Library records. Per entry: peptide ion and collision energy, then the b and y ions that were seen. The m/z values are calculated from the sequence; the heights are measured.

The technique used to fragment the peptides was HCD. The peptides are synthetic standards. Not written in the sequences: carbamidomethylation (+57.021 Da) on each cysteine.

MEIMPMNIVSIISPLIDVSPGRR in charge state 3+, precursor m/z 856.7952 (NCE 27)
[175.119,0.018] y(1)
[261.090,0.236] b(2)
[336.201,0.013] y(6) 2+
[374.174,0.304] b(3)
[505.215,0.026] b(4)
[655.383,0.027] y(12) 2+
[671.395,0.043] y(6)
[755.441,0.085] y(14) 2+
[804.975,0.147] y(15) 2+
[861.517,0.052] y(16) 2+
[918.539,0.076] y(17) 2+
[984.059,0.056] y(18) 2+
[1032.585,1.000] y(19) 2+
[1098.106,0.155] y(20) 2+
[1154.648,0.133] y(21) 2+
[1219.169,0.020] y(22) 2+

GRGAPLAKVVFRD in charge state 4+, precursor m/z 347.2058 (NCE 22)
[134.045,0.163] y(1)
[220.124,0.885] b(5) 2+
[271.151,0.228] b(3)
[276.666,0.112] b(6) 2+
[342.188,1.000] b(4)
[348.878,0.980] y(9) 3+
[382.227,0.174] y(6) 2+
[417.745,0.885] y(7) 2+
[425.767,0.069] b(9) 2+
[437.214,0.227] y(3)
[474.287,0.790] y(8) 2+
[522.814,0.766] y(9) 2+
[536.283,0.354] y(4)
[635.351,0.497] y(5)
[763.446,0.107] y(6)
[834.483,0.068] y(7)

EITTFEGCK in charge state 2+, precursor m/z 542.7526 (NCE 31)
[147.113,0.060] y(1)
[243.134,0.166] b(2)
[307.143,0.104] y(2)
[320.642,0.023] y(5) 2+
[344.182,0.019] b(3)
[364.165,0.441] y(3)
[371.165,0.039] y(6) 2+
[421.689,0.025] y(7) 2+
[493.208,0.394] y(4)
[640.276,0.744] y(5)
[741.324,0.527] y(6)
[842.371,1.000] y(7)
[955.455,0.018] y(8)

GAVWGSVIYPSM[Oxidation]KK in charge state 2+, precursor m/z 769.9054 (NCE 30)
[129.066,0.031] b(2)
[147.113,0.042] y(1)
[228.134,0.321] b(3)
[275.208,0.040] y(2)
[414.214,0.297] b(4)
[422.243,0.035] y(3)
[471.235,0.142] b(5)
[491.276,0.024] y(8) 2+
[509.275,0.065] y(4)
[534.792,0.050] y(9) 2+
[558.267,0.096] b(6)
[563.302,0.064] y(10) 2+
[606.328,1.000] y(5)
[656.342,0.412] y(11) 2+
[657.336,0.085] b(7)
[705.876,0.101] y(12) 2+
[769.391,0.823] y(6)
[882.475,0.523] y(7)
[933.483,0.047] b(9)
[981.544,0.197] y(8)
[1068.576,0.258] y(9)
[1125.597,0.673] y(10)
[1311.677,0.230] y(11)

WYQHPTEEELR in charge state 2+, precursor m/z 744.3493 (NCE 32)
[175.119,0.059] y(1)
[288.203,0.154] y(2)
[350.150,0.095] b(2)
[417.246,0.030] y(3)
[437.219,0.035] y(7) 2+
[478.208,0.087] b(3)
[505.749,0.123] y(8) 2+
[546.288,0.047] y(4)
[569.778,0.022] y(9) 2+
[615.267,0.072] b(4)
[651.310,0.060] y(10) 2+
[675.331,0.020] y(5)
[776.378,0.068] y(6)
[873.431,1.000] y(7)
[942.410,0.007] b(7)
[1010.490,0.260] y(8)
[1138.549,0.112] y(9)
[1200.496,0.024] b(9)
[1301.612,0.020] y(10)

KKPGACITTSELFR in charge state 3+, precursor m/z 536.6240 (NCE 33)
[129.102,0.636] b(2) 2+
[175.119,0.175] y(1)
[241.658,0.016] b(5) 2+
[257.197,0.130] b(2)
[321.673,0.192] b(6) 2+
[322.187,0.150] y(2)
[326.177,0.030] y(5) 2+
[376.701,0.032] y(6) 2+
[378.215,0.158] b(7) 2+
[427.224,0.019] y(7) 2+
[428.739,0.093] b(8) 2+
[435.271,0.320] y(3)
[479.263,0.037] b(9) 2+
[482.309,0.052] b(5)
[522.779,0.015] b(10) 2+
[564.314,0.321] y(4)
[642.339,0.243] b(6)
[643.842,0.016] b(12) 2+
[651.346,0.878] y(5)
[676.337,0.187] y(12) 2+
[717.376,0.013] b(13) 2+
[740.385,0.083] y(13) 2+
[752.394,1.000] y(6)
[853.441,0.896] y(7)
[856.471,0.054] b(8)
[957.519,0.036] b(9)
[966.525,0.115] y(8)
[1126.556,0.025] y(9)

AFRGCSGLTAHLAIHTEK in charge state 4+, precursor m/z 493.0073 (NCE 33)
[147.113,1.000] y(1)
[219.113,0.119] b(2)
[276.155,0.098] y(2)
[296.637,0.072] b(5) 2+
[368.663,0.064] b(7) 2+
[374.208,0.158] y(10) 3+
[377.203,0.332] y(3)
[406.237,0.106] y(7) 2+
[432.235,0.176] b(4)
[474.767,0.738] y(8) 2+
[475.729,0.072] b(9) 2+
[510.285,0.390] y(9) 2+
[514.262,0.472] y(4)
[560.809,0.643] y(10) 2+
[565.291,0.065] b(16) 3+
[579.777,0.167] b(11) 2+
[584.305,0.268] y(16) 3+
[592.266,0.175] b(5)
[617.351,0.282] y(11) 2+
[633.328,0.492] y(17) 3+
[636.319,0.285] b(12) 2+
[645.862,0.264] y(12) 2+
[671.838,0.234] b(13) 2+
[679.298,0.079] b(6)
[689.378,0.246] y(13) 2+
[698.383,0.660] y(6)
[736.320,0.872] b(7)
[811.467,0.517] y(7)
[849.404,0.221] b(8)
[948.526,0.223] y(8)
[950.451,0.148] b(9)
[1021.488,0.091] b(10)

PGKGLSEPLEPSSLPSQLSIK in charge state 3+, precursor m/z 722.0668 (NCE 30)
[147.113,0.041] y(1)
[155.081,0.012] b(2)
[260.197,0.020] y(2)
[283.176,0.083] b(3)
[335.182,0.016] b(7) 2+
[347.229,0.063] y(3)
[383.708,0.221] b(8) 2+
[386.732,0.249] y(7) 2+
[440.250,0.129] b(9) 2+
[443.274,0.025] y(8) 2+
[453.282,0.064] b(5)
[460.313,0.043] y(4)
[504.772,0.240] b(10) 2+
[530.306,0.005] y(10) 2+
[540.314,0.045] b(6)
[553.298,0.047] b(11) 2+
[578.832,0.501] y(11) 2+
[588.372,0.021] y(5)
[596.814,0.033] b(12) 2+
[640.330,0.049] b(13) 2+
[643.354,0.012] y(12) 2+
[669.357,0.279] b(7)
[675.404,0.058] y(6)
[696.872,0.029] b(14) 2+
[748.422,0.028] y(14) 2+
[766.409,0.025] b(8)
[772.456,1.000] y(7)
[879.493,0.128] b(9)
[885.540,0.083] y(8)
[941.512,0.011] y(18) 2+
[972.572,0.135] y(9)
[1008.536,0.370] b(10)
[1009.544,0.177] b(20) 2+
[1059.604,0.107] y(10)
[1156.657,0.389] y(11)
[1192.621,0.010] b(12)
[1279.653,0.016] b(13)
[1285.700,0.027] y(12)
[1392.737,0.028] b(14)

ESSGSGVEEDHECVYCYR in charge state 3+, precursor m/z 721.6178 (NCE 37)
[175.119,0.445] y(1)
[217.082,0.152] b(2)
[338.182,0.267] y(2)
[498.213,0.404] y(3)
[593.742,0.395] y(8) 2+
[651.255,0.177] y(9) 2+
[661.276,0.821] y(4)
[715.777,0.148] y(10) 2+
[760.345,0.444] y(5)
[780.298,0.370] y(11) 2+
[829.832,0.120] y(12) 2+
[858.343,0.380] y(13) 2+
[901.859,0.147] y(14) 2+
[920.375,1.000] y(6)
[930.370,0.161] y(15) 2+
[973.886,0.083] y(16) 2+
[1049.418,0.954] y(7)
[1186.477,0.439] y(8)
[1301.504,0.233] y(9)
[1430.546,0.098] y(10)
[1559.589,0.131] y(11)